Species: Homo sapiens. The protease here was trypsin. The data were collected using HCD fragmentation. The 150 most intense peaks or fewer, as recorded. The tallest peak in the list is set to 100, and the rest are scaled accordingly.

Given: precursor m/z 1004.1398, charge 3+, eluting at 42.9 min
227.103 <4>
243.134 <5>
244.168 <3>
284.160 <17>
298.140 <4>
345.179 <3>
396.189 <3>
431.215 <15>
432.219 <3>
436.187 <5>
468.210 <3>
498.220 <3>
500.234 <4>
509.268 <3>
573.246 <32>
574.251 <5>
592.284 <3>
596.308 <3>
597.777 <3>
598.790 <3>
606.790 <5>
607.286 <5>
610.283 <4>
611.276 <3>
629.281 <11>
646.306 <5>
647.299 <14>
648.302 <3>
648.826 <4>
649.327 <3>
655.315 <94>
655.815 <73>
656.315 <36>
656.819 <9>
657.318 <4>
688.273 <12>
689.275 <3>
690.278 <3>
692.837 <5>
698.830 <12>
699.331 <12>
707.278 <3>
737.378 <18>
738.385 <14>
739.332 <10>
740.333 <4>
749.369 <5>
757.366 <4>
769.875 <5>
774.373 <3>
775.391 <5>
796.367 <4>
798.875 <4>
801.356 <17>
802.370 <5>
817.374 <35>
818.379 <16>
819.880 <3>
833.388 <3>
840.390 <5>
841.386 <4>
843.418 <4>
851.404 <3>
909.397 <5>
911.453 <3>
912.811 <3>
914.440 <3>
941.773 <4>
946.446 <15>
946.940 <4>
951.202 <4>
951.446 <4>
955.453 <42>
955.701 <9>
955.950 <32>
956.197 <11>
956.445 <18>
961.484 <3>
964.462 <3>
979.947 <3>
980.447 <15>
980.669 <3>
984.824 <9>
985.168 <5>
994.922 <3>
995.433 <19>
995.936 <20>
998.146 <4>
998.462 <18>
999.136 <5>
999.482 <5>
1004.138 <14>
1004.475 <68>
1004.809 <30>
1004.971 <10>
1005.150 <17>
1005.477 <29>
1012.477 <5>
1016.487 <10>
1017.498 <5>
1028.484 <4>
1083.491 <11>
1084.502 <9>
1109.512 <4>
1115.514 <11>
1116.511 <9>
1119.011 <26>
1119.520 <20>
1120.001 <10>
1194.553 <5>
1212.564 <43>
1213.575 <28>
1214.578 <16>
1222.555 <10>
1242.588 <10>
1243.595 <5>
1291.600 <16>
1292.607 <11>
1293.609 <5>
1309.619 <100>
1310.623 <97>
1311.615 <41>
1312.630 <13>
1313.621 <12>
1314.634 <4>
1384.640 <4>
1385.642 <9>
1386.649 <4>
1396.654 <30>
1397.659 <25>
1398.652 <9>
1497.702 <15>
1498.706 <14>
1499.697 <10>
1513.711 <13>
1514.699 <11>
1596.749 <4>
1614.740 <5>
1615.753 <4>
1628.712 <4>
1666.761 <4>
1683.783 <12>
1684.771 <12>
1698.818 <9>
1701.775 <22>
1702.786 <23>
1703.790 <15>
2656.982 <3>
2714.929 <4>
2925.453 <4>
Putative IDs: {"STLESEKPGSPEAAETSPPSNIIDHC[Carbamidomethyl]EK": "very high, 99%"}
PTMs: carbamidomethylation on C26
Elemental formula: C125H200N34O50S
Monoisotopic mass: 3009.3873 Da
Mass error: +3.4 ppm
Intensity explained: 58%
Cleavages seen: 17 of 27
Protein: Remodeling and spacing factor 1 (RSF1, Q96T23)
Species: Homo sapiens
Annotated peaks: 1309.62 = y11, 1310.62 = y11 isotope, 655.32 = y11++, 655.82 = y11++ isotope, 1212.56 = y10, 656.32 = y11++ 2nd isotope, 573.25 = y4, 1396.65 = y12, 1213.58 = y10 isotope, 1397.66 = y12 isotope, 1702.79 = b17 isotope, 1701.78 = b17, 998.46 = prec-NH3+++, 284.16 = b3-H2O, 801.36 = y6, 1291.60 = y11-H2O, 1214.58 = y10 2nd isotope, 1497.70 = y13, 431.22 = b4, 1703.79 = b17 2nd isotope, 1004.14 = prec+++, 1498.71 = y13 isotope, 647.30 = b6, 1513.71 = b15, 688.27 = y5, 699.33 = y12++ isotope, 1683.78 = b17-H2O, 698.83 = y12++, 1292.61 = y11-H2O isotope, 1115.51 = y9, 629.28 = b6-H2O, 1242.59 = b12, 1016.49 = b10, 1499.70 = y13 2nd isotope, 656.82 = y11++ 3rd isotope, 1398.65 = y12 2nd isotope, 1116.51 = y9 isotope, 574.25 = y4 isotope, 243.13 = int(LE), 436.19 = y3, 1614.74 = b16, 775.39 = b7, 1293.61 = y11-H2O 2nd isotope, 840.39 = y15-H2O++, 1017.50 = b10 isotope, 606.79 = y10++, 607.29 = y10++ isotope, 646.31 = y11-H2O++, 692.84 = b14++, 1243.60 = b12 isotope, 999.48 = b10-NH3, 1194.55 = y10-H2O, 1028.48 = y8, 757.37 = b15++, 1384.64 = b14, 1615.75 = b16 isotope, 798.88 = b16-H2O++, 500.23 = b5-H2O, 227.10 = int(PE), 1596.75 = b16-H2O, 998.15 = prec-H2O+++, 298.14 = int(PEA), 1109.51 = y21-H2O++, 914.44 = y7, 911.45 = b9-H2O, 689.28 = y5 isotope, 648.30 = b6 isotope, 432.22 = b4 isotope, 851.40 = b17++, 498.22 = int(PEAAE), 396.19 = int(PPSN), 468.21 = int(PGSPE), 345.18 = int(SEK), 597.78 = y10-H2O++